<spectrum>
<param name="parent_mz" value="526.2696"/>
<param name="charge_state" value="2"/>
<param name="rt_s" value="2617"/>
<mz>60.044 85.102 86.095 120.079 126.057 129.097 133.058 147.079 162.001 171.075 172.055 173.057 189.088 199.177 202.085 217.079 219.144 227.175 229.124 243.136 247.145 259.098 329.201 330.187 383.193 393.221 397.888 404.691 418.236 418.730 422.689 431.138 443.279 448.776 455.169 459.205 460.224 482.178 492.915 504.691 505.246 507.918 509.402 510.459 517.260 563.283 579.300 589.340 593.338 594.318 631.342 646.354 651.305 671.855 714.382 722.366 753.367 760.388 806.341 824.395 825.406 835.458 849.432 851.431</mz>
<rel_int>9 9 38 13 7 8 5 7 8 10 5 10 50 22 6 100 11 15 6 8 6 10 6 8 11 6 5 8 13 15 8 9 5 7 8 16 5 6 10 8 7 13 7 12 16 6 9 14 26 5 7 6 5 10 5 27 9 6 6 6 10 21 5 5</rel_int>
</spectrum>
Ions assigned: 60.04 a_1, 86.10 Imm-L/I, 120.08 Imm-F, 189.09 a_2, 217.08 b_2, 247.15 int FV, 418.24 y_7++, 459.21 b_4, 517.26 prec-H2O++, 593.34 y_5, 722.37 y_6, 806.34 b_7, 835.46 y_7
Putative IDs:
* SELEAEFVK (90%)
Matched intensity: 45%
Cleavages seen: 4 of 8
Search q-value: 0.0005
From protein: Phosphoserine aminotransferase (L484_026578, W9SMR2)
Residues: 367-375

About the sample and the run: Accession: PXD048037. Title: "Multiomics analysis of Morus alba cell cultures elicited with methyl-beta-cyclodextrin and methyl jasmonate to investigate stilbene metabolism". Species: Morus alba. The sample: material: suspension culture cells; extract: total protein, phenol extraction, tryptic digest; treatment: control (unelicited); time: 72 h. Proteins were cut into peptides with trypsin. For these measurements the instrument was 6550 iFunnel Q-TOF LC/MS and fragmentation was done by CID.